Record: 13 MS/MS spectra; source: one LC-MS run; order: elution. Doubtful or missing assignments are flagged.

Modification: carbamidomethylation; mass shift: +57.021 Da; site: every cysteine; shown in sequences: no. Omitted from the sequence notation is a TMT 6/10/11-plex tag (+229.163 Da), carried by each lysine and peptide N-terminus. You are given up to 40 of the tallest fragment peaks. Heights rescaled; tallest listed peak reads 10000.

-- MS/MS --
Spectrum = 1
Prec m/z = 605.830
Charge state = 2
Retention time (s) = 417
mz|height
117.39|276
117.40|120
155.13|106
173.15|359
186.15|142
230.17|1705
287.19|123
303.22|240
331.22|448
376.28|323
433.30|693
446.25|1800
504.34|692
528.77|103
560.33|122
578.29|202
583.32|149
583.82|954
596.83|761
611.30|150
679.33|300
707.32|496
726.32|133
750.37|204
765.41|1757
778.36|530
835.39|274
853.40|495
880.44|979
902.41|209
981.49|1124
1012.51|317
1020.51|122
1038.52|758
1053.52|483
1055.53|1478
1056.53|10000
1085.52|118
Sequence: TDCTAGK
Estimated confidence: confident
Runners-up: none
Calculated mass: 1209.6429 Da
Backbone bonds with an ion: 5 of 6
Neutral mass: 1209.645 Da
Ions assigned:
y1 +K: 376.28
y2 +G: 433.30
y3 +A: 504.34
y5 +CT: 765.41
y6 +D: 880.44
b1 +T: 331.22
b2 +D: 446.25
b4 +CT: 707.32
b5 +A: 778.36
b6 +G: 835.39
a1: 303.22
a3: 578.29
a4: 679.33
a5: 750.37
precursor-H2O²⁺: 596.83
cleaved tag: 230.17

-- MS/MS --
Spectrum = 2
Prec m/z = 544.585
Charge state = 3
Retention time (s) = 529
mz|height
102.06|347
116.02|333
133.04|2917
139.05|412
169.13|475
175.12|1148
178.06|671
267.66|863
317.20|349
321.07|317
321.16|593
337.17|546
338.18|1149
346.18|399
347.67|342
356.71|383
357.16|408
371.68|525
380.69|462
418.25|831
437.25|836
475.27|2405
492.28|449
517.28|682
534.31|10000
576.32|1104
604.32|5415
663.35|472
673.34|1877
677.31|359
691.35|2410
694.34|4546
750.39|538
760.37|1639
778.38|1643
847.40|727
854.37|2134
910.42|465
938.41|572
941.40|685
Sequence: STGESSCCPVYR
Estimated confidence: confident
Runners-up: none
Calculated mass: 1630.7282 Da
Backbone bonds with an ion: 11 of 11
Neutral mass: 1630.733 Da
Ions assigned:
y1 +R: 175.12
y2 +Y: 338.18
y3 +V: 437.25
y4 +P: 534.31
y4²⁺: 267.66
y5 +C: 694.34
y5²⁺: 347.67
y6 +C: 854.37
y7 +S: 941.40
b1 +S: 317.20
b2 +T: 418.25
b3 +G: 475.27
b4 +E: 604.32
b5 +S: 691.35
b6 +S: 778.38
b7 +C: 938.41
y2-NH3: 321.16
y4-NH3: 517.28
y5-NH3: 677.31
b5-H2O: 673.34
b6-H2O: 760.37
a4: 576.32
a5: 663.35
a6: 750.39
a7: 910.42
int(CC): 321.07
int(CPV): 357.16
E immonium: 102.06
C(cam) immonium: 133.04

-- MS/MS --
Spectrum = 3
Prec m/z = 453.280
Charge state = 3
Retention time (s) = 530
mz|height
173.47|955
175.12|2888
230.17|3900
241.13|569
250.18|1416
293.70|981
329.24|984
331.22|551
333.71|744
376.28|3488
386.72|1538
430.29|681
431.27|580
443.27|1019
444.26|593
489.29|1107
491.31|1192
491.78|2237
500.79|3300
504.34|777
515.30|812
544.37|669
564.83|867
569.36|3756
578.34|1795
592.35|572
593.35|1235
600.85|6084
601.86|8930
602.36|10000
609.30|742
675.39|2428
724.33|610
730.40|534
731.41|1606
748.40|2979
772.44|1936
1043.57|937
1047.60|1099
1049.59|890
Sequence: VTRPPSDK
Estimated confidence: confident
Runners-up: none
Calculated mass: 1356.8131 Da
Backbone bonds with an ion: 7 of 7
Neutral mass: 1356.818 Da
Ions assigned:
y1 +K: 376.28
y2 +D: 491.31
y3 +S: 578.34
y4 +P: 675.39
y5 +P: 772.44
y5²⁺: 386.72
y7²⁺ +TR: 515.30
b1 +V: 329.24
b2 +T: 430.29
b3²⁺ +R: 293.70
b7²⁺: 491.78
b3-NH3: 569.36
b4-NH3²⁺: 333.71
cleaved tag: 230.17

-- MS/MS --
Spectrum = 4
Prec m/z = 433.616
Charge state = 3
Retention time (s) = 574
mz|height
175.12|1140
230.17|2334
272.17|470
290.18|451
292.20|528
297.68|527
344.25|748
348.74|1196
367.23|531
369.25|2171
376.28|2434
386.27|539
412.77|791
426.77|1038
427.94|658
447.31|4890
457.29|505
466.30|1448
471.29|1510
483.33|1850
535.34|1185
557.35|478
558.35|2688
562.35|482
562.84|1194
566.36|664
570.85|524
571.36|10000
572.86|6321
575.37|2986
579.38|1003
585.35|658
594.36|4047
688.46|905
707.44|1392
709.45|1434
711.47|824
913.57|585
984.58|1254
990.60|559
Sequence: RPQLQAK
Estimated confidence: confident
Runners-up: none
Calculated mass: 1297.8236 Da
Backbone bonds with an ion: 6 of 6
Neutral mass: 1297.826 Da
Ions assigned:
y1 +K: 376.28
y2 +A: 447.31
y3 +Q: 575.37
y4 +L: 688.46
y6 +PQ: 913.57
y6²⁺: 457.29
b1 +R: 386.27
b2 +P: 483.33
b5²⁺ +QLQ: 426.77
y3-NH3: 558.35
b2-NH3: 466.30
b3-NH3: 594.36
b3-NH3²⁺: 297.68
b4-NH3: 707.44
precursor-NH3³⁺: 427.94
cleaved tag: 230.17

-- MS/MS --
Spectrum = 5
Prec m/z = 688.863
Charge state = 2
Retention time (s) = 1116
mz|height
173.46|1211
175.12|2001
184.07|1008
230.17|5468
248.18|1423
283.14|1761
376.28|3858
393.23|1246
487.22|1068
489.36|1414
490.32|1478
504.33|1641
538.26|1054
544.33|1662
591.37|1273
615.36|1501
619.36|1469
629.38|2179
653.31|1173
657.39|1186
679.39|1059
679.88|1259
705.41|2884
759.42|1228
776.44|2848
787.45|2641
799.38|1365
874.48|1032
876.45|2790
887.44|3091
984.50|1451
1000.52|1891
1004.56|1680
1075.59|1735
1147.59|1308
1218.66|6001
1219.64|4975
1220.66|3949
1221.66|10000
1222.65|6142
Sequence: YAYFANTAAR
Estimated confidence: tentative
Runners-up: none
Neutral mass: 1375.711 Da
Ions assigned:
y1 +R: 175.12
y9: 984.50
b1 +Y: 393.23
cleaved tag: 230.17

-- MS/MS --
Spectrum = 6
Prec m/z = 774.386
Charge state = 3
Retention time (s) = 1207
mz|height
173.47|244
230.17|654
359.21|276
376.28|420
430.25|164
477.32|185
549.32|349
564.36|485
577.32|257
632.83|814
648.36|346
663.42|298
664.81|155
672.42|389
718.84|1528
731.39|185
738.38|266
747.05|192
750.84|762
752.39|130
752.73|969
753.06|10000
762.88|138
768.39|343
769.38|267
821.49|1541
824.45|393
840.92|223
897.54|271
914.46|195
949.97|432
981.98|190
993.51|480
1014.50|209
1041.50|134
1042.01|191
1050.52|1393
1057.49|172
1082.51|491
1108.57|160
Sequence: EAFAM[+15.9949]FDRDGDGTVSTK
Estimated confidence: confident
Runners-up: none
Calculated mass: 2320.1411 Da
Backbone bonds with an ion: 12 of 16
Neutral mass: 2320.136 Da
Ions assigned:
y1 +K: 376.28
y2 +T: 477.32
y3 +S: 564.36
y4 +V: 663.42
y6 +GT: 821.49
y9 +DGD: 1108.57
y10²⁺ +R: 632.83
y16²⁺: 981.98
b1 +E: 359.21
b2 +A: 430.25
b3 +F: 577.32
b4 +A: 648.36
b7 +M[+15.9949]FD: 1057.49
b9²⁺ +RD: 664.81
b11²⁺ +GD: 750.84
y16-CH4SO²⁺: 949.97
a3: 549.32
precursor-CH4SO³⁺: 753.06
precursor-H2O³⁺: 768.39
cleaved tag: 230.17

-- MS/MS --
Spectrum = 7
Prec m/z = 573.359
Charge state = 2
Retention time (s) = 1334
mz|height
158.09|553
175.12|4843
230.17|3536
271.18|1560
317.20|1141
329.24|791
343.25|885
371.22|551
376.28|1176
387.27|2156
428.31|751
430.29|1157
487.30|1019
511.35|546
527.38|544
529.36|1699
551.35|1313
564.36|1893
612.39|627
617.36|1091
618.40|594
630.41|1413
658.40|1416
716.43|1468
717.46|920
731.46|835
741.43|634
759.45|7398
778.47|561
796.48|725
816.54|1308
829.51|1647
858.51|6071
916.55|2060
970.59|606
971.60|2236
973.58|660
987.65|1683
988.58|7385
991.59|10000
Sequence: SLVTEVIR
Estimated confidence: confident
Runners-up: none
Calculated mass: 1144.7019 Da
Backbone bonds with an ion: 7 of 7
Neutral mass: 1144.703 Da
Ions assigned:
y1 +R: 175.12
y3 +VI: 387.27
y5 +TE: 617.36
y6 +V: 716.43
y7 +L: 829.51
b1 +S: 317.20
b2 +L: 430.29
b3 +V: 529.36
b4 +T: 630.41
b5 +E: 759.45
b6 +V: 858.51
b7 +I: 971.60
y1-NH3: 158.09
y2-NH3: 271.18
b3-H2O: 511.35
b4-H2O: 612.39
b5-H2O: 741.43
a5: 731.46
precursor-H2O²⁺: 564.36
cleaved tag: 230.17

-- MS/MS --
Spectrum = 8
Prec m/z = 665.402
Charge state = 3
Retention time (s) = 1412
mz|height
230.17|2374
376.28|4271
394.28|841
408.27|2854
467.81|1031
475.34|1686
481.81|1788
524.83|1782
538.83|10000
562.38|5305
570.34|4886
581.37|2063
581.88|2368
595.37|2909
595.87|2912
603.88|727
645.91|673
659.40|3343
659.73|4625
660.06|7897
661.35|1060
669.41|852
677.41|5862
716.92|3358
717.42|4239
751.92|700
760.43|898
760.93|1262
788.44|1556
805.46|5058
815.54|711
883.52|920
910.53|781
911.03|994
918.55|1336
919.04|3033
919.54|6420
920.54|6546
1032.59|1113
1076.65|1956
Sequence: KVEFNIQDSVK
Estimated confidence: confident
Runners-up: none
Calculated mass: 1993.1817 Da
Backbone bonds with an ion: 8 of 10
Neutral mass: 1993.184 Da
Ions assigned:
y1 +K: 376.28
y2 +V: 475.34
y3 +S: 562.38
y4 +D: 677.41
y5 +Q: 805.46
y6 +I: 918.55
y7 +N: 1032.59
b3 +KVE: 815.54
b3²⁺: 408.27
b4²⁺ +F: 481.81
b5 +N: 1076.65
b5²⁺: 538.83
b6²⁺ +I: 595.37
b7²⁺ +Q: 659.40
b8²⁺ +D: 716.92
b9²⁺ +S: 760.43
y5-NH3: 788.44
b9-NH3²⁺: 751.92
precursor-NH3³⁺: 659.73
cleaved tag: 230.17
b6²⁺ iso1: 595.87
precursor-NH3³⁺ iso1: 660.06
b8²⁺ iso1: 717.42
b9²⁺ iso1: 760.93

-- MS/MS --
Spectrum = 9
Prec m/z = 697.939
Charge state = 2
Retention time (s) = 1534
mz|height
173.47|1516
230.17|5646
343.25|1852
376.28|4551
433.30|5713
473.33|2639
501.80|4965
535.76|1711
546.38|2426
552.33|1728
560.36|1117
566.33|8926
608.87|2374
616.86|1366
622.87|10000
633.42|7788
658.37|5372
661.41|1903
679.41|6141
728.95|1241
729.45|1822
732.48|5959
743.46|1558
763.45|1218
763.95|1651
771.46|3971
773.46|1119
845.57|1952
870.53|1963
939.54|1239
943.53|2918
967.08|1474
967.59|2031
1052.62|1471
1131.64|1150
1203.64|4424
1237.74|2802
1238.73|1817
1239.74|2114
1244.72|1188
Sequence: LIETGIYK
Estimated confidence: fairly confident
Runners-up: none
Calculated mass: 1393.8586 Da
Backbone bonds with an ion: 4 of 7
Neutral mass: 1393.863 Da
Ions assigned:
y1 +K: 376.28
y6: 939.54
y7 +I: 1052.62
b1 +L: 343.25
b5: 743.46
cleaved tag: 230.17

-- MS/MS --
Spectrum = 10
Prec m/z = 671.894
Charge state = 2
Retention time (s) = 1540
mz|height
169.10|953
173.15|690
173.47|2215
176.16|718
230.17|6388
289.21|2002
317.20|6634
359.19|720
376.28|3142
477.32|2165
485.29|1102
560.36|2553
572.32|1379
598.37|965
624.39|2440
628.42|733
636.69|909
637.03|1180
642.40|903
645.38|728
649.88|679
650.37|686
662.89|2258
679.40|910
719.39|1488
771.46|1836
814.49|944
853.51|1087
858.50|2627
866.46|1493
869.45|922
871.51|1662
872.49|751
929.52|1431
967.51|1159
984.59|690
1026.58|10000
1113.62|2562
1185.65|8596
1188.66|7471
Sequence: SPASFFTK
Estimated confidence: confident
Runners-up: none
Calculated mass: 1341.7698 Da
Backbone bonds with an ion: 7 of 7
Neutral mass: 1341.773 Da
Ions assigned:
y1 +K: 376.28
y2 +T: 477.32
y3 +F: 624.39
y4 +F: 771.46
y5 +S: 858.50
y6 +A: 929.52
y7 +P: 1026.58
b1 +S: 317.20
b3 +PA: 485.29
b4 +S: 572.32
b5 +F: 719.39
b6 +F: 866.46
b7 +T: 967.51
a1: 289.21
precursor-H2O²⁺: 662.89
int(PA): 169.10
cleaved tag: 230.17

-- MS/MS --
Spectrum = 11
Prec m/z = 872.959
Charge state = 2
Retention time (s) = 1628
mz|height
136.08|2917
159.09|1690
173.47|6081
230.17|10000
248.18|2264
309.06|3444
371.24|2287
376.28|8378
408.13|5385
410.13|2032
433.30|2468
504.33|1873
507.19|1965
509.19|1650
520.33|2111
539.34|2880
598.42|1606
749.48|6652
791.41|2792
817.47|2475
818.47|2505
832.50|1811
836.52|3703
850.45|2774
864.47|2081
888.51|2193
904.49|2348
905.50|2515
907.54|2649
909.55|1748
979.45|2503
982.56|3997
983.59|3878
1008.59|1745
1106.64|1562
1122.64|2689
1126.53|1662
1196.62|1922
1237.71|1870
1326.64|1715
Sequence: FFEEISQDSGK
Estimated confidence: fairly confident
Runners-up: none
Calculated mass: 1743.9085 Da
Backbone bonds with an ion: 4 of 10
Neutral mass: 1743.903 Da
Ions assigned:
y1 +K: 376.28
y2 +G: 433.30
y3 +S: 520.33
y6 +SQD: 850.45
cleaved tag: 230.17

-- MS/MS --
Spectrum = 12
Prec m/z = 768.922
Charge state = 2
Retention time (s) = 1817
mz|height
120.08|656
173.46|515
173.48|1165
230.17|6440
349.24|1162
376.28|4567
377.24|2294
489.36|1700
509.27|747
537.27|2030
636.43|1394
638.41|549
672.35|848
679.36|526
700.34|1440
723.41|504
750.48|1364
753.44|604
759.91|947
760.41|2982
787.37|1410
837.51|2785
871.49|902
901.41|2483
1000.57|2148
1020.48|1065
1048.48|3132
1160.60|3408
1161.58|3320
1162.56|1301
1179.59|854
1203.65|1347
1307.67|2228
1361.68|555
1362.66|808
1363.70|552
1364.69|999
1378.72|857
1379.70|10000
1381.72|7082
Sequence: FCYSNFLK
Estimated confidence: confident
Runners-up: none
Calculated mass: 1535.8212 Da
Backbone bonds with an ion: 7 of 7
Neutral mass: 1535.829 Da
Ions assigned:
y1 +K: 376.28
y2 +L: 489.36
y3 +F: 636.43
y4 +N: 750.48
y5 +S: 837.51
y6 +Y: 1000.57
y7 +C: 1160.60
b1 +F: 377.24
b2 +C: 537.27
b3 +Y: 700.34
b4 +S: 787.37
b5 +N: 901.41
b6 +F: 1048.48
b7 +L: 1161.58
a1: 349.24
a2: 509.27
a3: 672.35
a6: 1020.48
precursor-H2O²⁺: 759.91
precursor-NH3²⁺: 760.41
F immonium: 120.08
cleaved tag: 230.17

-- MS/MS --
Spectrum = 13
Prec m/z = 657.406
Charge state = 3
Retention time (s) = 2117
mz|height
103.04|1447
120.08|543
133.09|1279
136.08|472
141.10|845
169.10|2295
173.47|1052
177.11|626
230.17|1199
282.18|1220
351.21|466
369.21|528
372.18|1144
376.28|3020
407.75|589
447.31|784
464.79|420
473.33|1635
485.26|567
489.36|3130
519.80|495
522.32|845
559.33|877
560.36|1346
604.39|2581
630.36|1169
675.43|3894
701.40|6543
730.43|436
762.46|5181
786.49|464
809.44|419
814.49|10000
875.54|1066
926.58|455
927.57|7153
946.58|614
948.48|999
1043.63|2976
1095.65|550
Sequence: TLDAALLPALSADLK
Estimated confidence: confident
Runners-up: none
Calculated mass: 1969.1865 Da
Backbone bonds with an ion: 11 of 14
Neutral mass: 1969.196 Da
Ions assigned:
y1 +K: 376.28
y2 +L: 489.36
y3 +D: 604.39
y4 +A: 675.43
y5 +S: 762.46
y6 +L: 875.54
y7 +A: 946.58
y8 +P: 1043.63
y8²⁺: 522.32
b3 +TLD: 559.33
b5 +AA: 701.40
b6 +L: 814.49
b7 +L: 927.57
b9 +PA: 1095.65
y7-H2O²⁺: 464.79
a6: 786.49
int(PA-CO): 141.10
int(PA): 169.10
int(LPA): 282.18
int(PALS): 369.21
cleaved tag: 230.17

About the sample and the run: Sample origin: Chlamydomonas reinhardtii. Sample details: material: extracellular vesicles from culture medium. Proteolysis was carried out with trypsin. Acquisition details: instrument Orbitrap Fusion, fragmentation HCD.